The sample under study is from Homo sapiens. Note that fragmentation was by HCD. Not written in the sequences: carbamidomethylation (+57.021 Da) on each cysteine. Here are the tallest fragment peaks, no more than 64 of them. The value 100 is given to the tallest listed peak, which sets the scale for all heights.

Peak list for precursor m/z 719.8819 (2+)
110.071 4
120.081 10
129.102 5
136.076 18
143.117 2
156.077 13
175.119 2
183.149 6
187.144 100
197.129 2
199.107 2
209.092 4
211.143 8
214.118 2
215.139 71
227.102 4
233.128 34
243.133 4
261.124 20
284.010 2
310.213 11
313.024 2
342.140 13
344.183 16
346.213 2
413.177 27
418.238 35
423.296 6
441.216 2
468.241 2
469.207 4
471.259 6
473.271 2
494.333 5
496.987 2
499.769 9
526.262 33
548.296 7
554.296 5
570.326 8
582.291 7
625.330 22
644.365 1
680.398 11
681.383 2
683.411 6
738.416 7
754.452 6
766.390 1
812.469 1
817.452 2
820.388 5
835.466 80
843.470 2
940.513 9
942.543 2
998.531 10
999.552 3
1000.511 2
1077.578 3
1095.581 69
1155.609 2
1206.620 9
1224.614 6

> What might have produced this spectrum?
TLEPYPLVIAGEH (confidence 99%)

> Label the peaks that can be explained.
a2	187.144
y8	835.466
b2	215.139
y10	1095.581
y8^2	418.238
int PY-CO	233.128
y5	526.262
y4	413.177
y6	625.330
int PY	261.124
immonium Y	136.076
b3	344.183
y3	342.140
y1	156.077
int PLV	310.213
y9	998.531
y9^2	499.769
y11-H2O	1206.620
int PL	211.143
int PYPLV	570.326
y10^2	548.296
y7	738.416
int PYPL	471.259
int PYPLVI	683.411
int PL-CO	183.149
int PLVI	423.296
int PLVIA	494.333
immonium H	110.071
int LE	243.133
int EP-H2O	209.092
int EP	227.102
y10-H2O	1077.578
b2-H2O	197.129
y8-H2O	817.452
int EP-CO	199.107

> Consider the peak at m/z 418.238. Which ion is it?
m/z 418.238 is identified as y8^2, representing the last 8 residues (PLVIAGEH), charge 2+.

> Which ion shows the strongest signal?
The signal at m/z 187.144 is annotated a2: the first 2 residues (TL), charge 1+, minus CO.

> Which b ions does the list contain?
b2 and b3.

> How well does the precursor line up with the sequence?
With a calculated m/z of 719.8825, the error comes to -0.8 ppm.